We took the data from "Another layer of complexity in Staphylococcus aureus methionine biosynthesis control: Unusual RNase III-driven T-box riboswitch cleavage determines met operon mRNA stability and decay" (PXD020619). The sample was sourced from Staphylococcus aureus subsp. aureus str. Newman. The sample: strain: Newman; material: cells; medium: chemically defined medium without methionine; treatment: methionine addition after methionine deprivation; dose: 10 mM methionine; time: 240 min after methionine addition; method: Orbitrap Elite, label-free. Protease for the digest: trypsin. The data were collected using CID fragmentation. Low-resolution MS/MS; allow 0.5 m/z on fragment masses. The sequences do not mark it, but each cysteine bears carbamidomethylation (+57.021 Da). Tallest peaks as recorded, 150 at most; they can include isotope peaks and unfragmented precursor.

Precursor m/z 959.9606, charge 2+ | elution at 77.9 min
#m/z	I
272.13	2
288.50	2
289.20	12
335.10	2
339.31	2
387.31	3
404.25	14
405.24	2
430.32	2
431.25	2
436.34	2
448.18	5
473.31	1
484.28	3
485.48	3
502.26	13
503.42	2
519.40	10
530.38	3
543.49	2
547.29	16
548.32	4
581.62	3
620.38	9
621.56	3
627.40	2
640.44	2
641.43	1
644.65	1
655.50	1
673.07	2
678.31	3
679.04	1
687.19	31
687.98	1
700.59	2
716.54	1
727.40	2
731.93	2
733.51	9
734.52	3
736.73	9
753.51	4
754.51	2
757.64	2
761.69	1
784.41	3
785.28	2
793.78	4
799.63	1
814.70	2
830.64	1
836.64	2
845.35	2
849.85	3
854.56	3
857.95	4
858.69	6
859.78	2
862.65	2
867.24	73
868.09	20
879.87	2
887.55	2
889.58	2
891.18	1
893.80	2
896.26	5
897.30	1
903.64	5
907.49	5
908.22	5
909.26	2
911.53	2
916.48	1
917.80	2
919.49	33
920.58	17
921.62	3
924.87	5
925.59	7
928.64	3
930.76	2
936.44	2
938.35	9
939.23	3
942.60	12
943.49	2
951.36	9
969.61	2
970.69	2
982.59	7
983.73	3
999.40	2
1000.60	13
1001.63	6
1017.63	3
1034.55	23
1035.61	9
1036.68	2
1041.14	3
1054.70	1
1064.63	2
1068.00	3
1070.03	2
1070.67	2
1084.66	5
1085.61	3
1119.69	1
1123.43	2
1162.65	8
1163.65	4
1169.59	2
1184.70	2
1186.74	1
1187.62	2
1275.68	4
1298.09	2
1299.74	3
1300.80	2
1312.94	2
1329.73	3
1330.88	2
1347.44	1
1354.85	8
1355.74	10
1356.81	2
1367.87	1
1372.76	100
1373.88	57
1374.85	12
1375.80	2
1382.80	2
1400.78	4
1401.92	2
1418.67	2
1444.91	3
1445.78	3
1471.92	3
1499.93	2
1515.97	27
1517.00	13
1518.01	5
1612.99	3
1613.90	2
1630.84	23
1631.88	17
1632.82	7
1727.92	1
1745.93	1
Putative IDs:
1. ADFNVPLKDGEITN(deam)DNR - near certain, 98%
Modified residues: deamidation on N14; Precursor error: -0.1 ppm; Bond coverage: 12 of 16; Source protein: Phosphoglycerate kinase (pgk, A6QF82); Protein's organism: Staphylococcus aureus; Residues whose order the peaks leave open: A1-D2, F3-N4, G10-E11, N16-R17
Fragment annotation: y12 = 1372.76, y15++ = 867.24, y12 M+1 = 1373.88, y8 = 919.49, y12++ = 687.19, b14 = 1515.97, y9 = 1034.55, b15 = 1630.84, b15 M+1 = 1631.88, y8 M+1 = 920.58, b5 = 547.29, y3 = 404.25, b9 = 1000.60, b14 M+1 = 1517.00, y4-NH3 = 502.26, y2 = 289.20, y4 = 519.40, y12-NH3 = 1355.74, y5 = 620.38, y6 = 733.51, y9 M+1 = 1035.61, parent-H2O++ = 951.36, y13++ = 736.73, y10 = 1162.65, b9-H2O = 982.59, b9 M+1 = 1001.63, b4 = 448.18, b13 = 1400.78, y11 = 1275.68, y10 M+1 = 1163.65, b5 M+1 = 548.32, y13 = 1471.92, y5 M+1 = 621.56, b5-NH3 = 530.38, b12 = 1299.74, b9-H2O M+1 = 983.73, y3-NH3 = 387.31, y6 M+1 = 734.52, b12 M+1 = 1300.80, b13 M+1 = 1401.92, y12-NH3 M+1 = 1356.81, b4-H2O = 430.32, y3 M+1 = 405.24, y4-NH3 M+1 = 503.42